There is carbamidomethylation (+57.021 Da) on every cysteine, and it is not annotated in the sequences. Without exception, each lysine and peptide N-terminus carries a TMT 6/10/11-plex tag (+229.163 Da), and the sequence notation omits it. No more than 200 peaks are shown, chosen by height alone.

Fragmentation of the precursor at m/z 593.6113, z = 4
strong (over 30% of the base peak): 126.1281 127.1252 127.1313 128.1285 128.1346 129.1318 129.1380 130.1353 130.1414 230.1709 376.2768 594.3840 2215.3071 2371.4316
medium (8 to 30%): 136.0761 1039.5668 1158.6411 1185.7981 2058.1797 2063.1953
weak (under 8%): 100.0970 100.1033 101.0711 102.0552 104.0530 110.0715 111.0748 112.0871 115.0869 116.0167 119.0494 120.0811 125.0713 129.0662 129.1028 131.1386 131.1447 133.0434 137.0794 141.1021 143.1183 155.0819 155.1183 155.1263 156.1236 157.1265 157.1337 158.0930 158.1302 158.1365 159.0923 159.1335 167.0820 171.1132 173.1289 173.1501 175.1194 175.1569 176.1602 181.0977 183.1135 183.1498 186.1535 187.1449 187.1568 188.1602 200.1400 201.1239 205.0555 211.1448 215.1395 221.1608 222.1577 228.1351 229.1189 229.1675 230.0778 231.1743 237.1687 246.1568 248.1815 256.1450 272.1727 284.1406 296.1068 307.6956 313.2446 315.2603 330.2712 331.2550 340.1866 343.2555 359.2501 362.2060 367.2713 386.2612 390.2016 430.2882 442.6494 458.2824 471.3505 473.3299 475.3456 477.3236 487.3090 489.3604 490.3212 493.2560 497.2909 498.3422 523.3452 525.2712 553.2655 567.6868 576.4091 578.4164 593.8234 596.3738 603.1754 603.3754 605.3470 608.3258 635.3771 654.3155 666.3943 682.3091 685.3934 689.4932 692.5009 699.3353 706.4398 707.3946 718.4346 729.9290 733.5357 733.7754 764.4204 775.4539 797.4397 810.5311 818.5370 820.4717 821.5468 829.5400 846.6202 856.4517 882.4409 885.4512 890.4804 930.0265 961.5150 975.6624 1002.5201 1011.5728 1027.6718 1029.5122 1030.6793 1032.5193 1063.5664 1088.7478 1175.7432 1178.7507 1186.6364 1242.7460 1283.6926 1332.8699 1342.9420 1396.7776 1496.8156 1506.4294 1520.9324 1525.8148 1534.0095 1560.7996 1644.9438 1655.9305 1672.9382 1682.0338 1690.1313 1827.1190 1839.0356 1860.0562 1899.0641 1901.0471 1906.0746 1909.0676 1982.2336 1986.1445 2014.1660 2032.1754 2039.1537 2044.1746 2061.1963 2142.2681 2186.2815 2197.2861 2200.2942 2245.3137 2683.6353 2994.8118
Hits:
#1 CYEKFPLELKK (confident)
PTMs: only the fixed ones
Calculated monoisotopic mass: 2370.4157 Da
Error: +0.2 ppm
Measured neutral mass: 2370.416 Da
Annotated peaks:
* 376.2768 = y1
* 733.5357 = y2
* 367.2713 = y2^2+
* 846.6202 = y3
* 975.6624 = y4
* 1088.7478 = y5
* 1185.7981 = y6
* 1332.8699 = y7
* 1690.1313 = y8
* 1982.2336 = y10
* 390.2016 = b1
* 553.2655 = b2
* 682.3091 = b3
* 1039.5668 = b4
* 1186.6364 = b5
* 1283.6926 = b6
* 1396.7776 = b7
* 1525.8148 = b8
* 359.2501 = y1-NH3
* 362.2060 = a1
* 525.2712 = a2
* 654.3155 = a3
* 1011.5728 = a4
* 1158.6411 = a5
* 2371.4316 = precursor
* 340.1866 = internal PLE
* 797.4397 = internal YEKF
* 810.5311 = internal PLELK
* 102.0552 = E immonium
* 120.0811 = F immonium
* 133.0434 = C(cam) immonium
* 136.0761 = Y immonium
* 230.1709 = whole tag
* 126.1281 = reporter ion
* 127.1252 = reporter ion
* 127.1313 = reporter ion
* 128.1285 = reporter ion
* 128.1346 = reporter ion
* 129.1318 = reporter ion
* 129.1380 = reporter ion
* 130.1353 = reporter ion
* 130.1414 = reporter ion
* 131.1386 = reporter ion
* 131.1447 = reporter ion
* 137.0794 = Y immonium isotope
* 231.1743 = whole tag isotope

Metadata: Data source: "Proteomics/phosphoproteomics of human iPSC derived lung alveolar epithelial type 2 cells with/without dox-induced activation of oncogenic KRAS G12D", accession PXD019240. The sample under study is from Homo sapiens. Sample details: strain: iPSC line with NKX2-1 GFP and SFTPC tdTomato reporters; material: iPSC-derived alveolar epithelial type 2 cells; genotype: doxycycline-inducible KRAS G12D in AAVS1; extract: whole proteome; tmt mix: doxycycline vs vehicle. Digested with trypsin. Acquisition instrument: Q Exactive HF-X. Charge deconvolution was applied to those fragments whose charge was readable.